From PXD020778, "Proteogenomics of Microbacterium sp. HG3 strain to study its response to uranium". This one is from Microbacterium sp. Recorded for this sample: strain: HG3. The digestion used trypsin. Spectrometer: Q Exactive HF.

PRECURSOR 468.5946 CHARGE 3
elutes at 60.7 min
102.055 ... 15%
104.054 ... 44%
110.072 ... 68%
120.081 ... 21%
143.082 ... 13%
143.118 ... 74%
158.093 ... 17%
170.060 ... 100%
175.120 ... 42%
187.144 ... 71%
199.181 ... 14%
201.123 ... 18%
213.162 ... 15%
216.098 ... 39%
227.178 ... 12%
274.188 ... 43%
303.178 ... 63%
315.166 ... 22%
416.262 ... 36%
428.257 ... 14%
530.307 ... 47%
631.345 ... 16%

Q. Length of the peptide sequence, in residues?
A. It contains 13 residues.

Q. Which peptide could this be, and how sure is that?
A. NTVIIMTTNLGAR
Confidence in the match: 99%
Other possibilities: none in contention

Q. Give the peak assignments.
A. 175.120 y1, 303.178 y3, 416.262 y4, 530.307 y5, 631.345 y6, 216.098 b2, 315.166 b3, 158.093 y1-NH3, 201.123 internal-TV, 213.162 internal-VI, 104.054 immonium M

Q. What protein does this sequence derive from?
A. ATP-dependent Clp protease ATP-binding subunit (PWF71_14845, A0AAJ5VA97, Microbacterium maritypicum), residues 659 to 671; it is shared, with other genes numbering 1.

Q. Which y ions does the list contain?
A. y1, y3, y4, y5 and y6.